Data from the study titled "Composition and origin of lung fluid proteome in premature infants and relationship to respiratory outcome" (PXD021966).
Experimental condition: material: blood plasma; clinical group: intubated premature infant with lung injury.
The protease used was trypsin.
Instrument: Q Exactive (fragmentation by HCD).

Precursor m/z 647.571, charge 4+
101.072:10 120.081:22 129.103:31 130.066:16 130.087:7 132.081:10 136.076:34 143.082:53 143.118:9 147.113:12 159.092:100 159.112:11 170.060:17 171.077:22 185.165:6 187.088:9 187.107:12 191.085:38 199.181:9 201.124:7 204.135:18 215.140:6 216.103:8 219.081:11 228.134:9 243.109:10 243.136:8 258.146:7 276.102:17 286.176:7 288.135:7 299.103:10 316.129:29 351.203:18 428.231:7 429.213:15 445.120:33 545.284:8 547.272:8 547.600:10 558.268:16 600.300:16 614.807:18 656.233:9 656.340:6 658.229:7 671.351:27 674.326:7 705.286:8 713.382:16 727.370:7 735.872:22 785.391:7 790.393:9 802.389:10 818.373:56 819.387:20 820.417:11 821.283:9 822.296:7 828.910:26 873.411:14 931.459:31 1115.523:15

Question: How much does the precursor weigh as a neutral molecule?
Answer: 2586.255 Da. Working: subtract the proton mass 1.00728 from the m/z, then multiply by 4.

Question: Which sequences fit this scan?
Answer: SMGGKEDLIWELLNQAQEH(cam)FGK
Assignment confidence: 90%
Other contenders: none

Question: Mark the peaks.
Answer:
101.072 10 Imm-Q
120.081 22 Imm-F
129.103 31 y1-H2O
130.066 16 ?
130.087 7 y1-NH3
132.081 10 ?
136.076 34 ?
143.082 53 ?
143.118 9 ?
147.113 12 y1
159.092 100 Imm-W
159.112 11 ?
170.060 17 ?
171.077 22 ?
185.165 6 ?
187.088 9 ?
187.107 12 y2-NH3
191.085 38 a2
199.181 9 ?
201.124 7 ?
204.135 18 y2
215.140 6 int EL-CO
216.103 8 ?
219.081 11 b2
228.134 9 int LN
243.109 10 int NQ
243.136 8 int EL
258.146 7 int KE
276.102 17 b3
286.176 7 ?
288.135 7 int WE-CO
299.103 10 ?
316.129 29 int WE
351.203 18 y3
428.231 7 ?
429.213 15 int IWE
445.120 33 ?
545.284 8 y4
547.272 8 ?
547.600 10 ?
558.268 16 y9^2+
600.300 16 ?
614.807 18 y10^2+
656.233 9 ?
656.340 6 ?
658.229 7 ?
671.351 27 y11^2+
674.326 7 y5
705.286 8 b7
713.382 16 ?
727.370 7 ?
735.872 22 y12^2+
785.391 7 b14-NH3^2+
790.393 9 ?
802.389 10 y6
818.373 56 b8
819.387 20 ?
820.417 11 ?
821.283 9 ?
822.296 7 ?
828.910 26 y13^2+
873.411 14 ?
931.459 31 b9
1115.523 15 y9

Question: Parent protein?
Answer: Serotransferrin (TF, P02787), residues 274 to 295.

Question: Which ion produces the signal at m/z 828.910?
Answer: m/z 828.910 is identified as y13^2+, representing the last 13 residues (WELLNQAQEHFGK), charge 2+.

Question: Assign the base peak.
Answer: For m/z 159.092, the assignment is Imm-W: the immonium ion of tryptophan.